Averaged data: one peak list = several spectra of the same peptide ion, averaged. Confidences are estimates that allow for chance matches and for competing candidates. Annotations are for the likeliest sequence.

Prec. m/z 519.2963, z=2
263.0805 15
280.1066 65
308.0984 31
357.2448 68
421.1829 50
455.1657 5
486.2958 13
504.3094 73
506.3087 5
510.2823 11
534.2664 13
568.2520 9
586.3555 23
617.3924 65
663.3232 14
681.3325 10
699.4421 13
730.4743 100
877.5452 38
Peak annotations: 280.1066 a2, 308.0984 b2, 357.2448 y3, 421.1829 b3, 486.2958 y4-18, 504.3094 y4, 510.2823 p-18^2+, 534.2664 b4, 617.3924 y5, 663.3232 b5-18, 681.3325 b5, 730.4743 y6, 877.5452 y7
Candidate sequences: {"C[Carbamidomethyl]FLIFPIK": "confident, 99%"}
Mods: carbamidomethylation on C1; Chemical formula: C52H80N10O10S; Monoisotopic mass: 1036.5780 Da; Explained intensity: 89%; Backbone bonds with an ion: 5 of 7; Stretches of unproven order: P6-K8

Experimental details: Species sampled: Zea mays. Note that fragmentation was by CID.